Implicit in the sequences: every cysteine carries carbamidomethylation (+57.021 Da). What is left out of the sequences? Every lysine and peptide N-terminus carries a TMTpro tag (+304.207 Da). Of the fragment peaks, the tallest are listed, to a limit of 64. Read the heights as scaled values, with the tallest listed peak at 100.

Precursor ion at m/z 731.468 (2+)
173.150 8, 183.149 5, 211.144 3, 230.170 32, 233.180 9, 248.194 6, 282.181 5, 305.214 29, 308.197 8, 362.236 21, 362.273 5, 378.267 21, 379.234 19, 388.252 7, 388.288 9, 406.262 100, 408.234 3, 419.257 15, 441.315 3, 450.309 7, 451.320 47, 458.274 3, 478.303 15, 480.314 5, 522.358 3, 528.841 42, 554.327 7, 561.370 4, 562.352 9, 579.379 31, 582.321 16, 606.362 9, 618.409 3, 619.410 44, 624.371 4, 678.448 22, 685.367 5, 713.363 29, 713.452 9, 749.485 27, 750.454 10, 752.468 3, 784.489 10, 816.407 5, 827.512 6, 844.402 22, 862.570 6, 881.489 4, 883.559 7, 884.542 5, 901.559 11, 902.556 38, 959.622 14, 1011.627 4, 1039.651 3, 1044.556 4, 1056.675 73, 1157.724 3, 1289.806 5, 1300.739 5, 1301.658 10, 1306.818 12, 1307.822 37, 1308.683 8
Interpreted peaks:
  451.320 y1
  579.379 y2
  678.448 y3
  749.485 y4
  862.570 y5
  959.622 y6
  480.314 y6 2+
  1056.675 y7
  528.841 y7 2+
  406.262 b1
  713.452 b4
  784.489 b5
  883.559 b6
  561.370 y2-H2O
  562.352 y2-NH3
  1039.651 y7-NH3
  378.267 a1
  183.149 int. PI-CO
  211.144 int. PI
  282.181 int. PIA
  308.197 int. PPI
  379.234 int. PPIA
  478.303 int. PPIAV
  606.362 int. PPIAVQ
  305.214 whole tag
Proposed peptide: TPPIAVQK
Probability: 99%
Runners-up: none in contention
Calculated monoisotopic mass: 1460.9212 Da | Bond coverage: 7 of 7 | From protein: DNA nucleotidylexotransferase (DNTT, P04053) | Species: Homo sapiens | Observed mass: 1460.921 Da
Likely interfering peptide: NYMMPAK, charge 2, m/z 731.91; its peaks: y2 522.358, b2 582.321, y3 619.410, b3 713.363, y4 750.454, b4 844.402, y5 881.489, y6 1044.556

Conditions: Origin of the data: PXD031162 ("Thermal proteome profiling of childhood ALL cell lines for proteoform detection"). This sample is of Homo sapiens origin. Experimental condition: material: cells; health: childhood B cell precursor acute lymphoblastic leukemia; extract: soluble protein after heat treatment; fraction: 56. Digestion of the proteins employed trypsin. Data were collected with HCD fragmentation on Q Exactive HF.